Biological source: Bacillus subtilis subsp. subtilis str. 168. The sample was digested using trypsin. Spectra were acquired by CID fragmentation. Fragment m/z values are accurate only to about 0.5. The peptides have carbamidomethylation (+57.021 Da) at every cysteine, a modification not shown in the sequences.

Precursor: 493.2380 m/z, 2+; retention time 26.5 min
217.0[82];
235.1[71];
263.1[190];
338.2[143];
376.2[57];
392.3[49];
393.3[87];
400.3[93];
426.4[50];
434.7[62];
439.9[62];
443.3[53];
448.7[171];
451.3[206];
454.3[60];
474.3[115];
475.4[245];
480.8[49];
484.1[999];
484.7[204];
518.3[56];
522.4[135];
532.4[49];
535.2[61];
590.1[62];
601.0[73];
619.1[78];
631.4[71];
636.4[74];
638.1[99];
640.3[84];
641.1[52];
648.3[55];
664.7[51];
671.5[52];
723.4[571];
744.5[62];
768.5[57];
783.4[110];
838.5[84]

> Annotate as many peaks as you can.
a2 = 235.1, b2 = 263.1, y2 = 338.2, y3 = 451.3, prec-H2O 2+ = 484.1, b5-NH3 = 518.3, y4 = 522.4, b5 = 535.2, b6-NH3 = 631.4, y5 = 636.4, b6 = 648.3, y6 = 723.4, a7 = 783.4, y7 = 838.5

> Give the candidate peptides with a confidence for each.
{"FDSNALYR": "confident"}

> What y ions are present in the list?
y2, y3, y4, y5, y6 and y7.

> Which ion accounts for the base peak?
m/z: 484.1 | Ion: prec-H2O 2+ | Description: the whole peptide after loss of water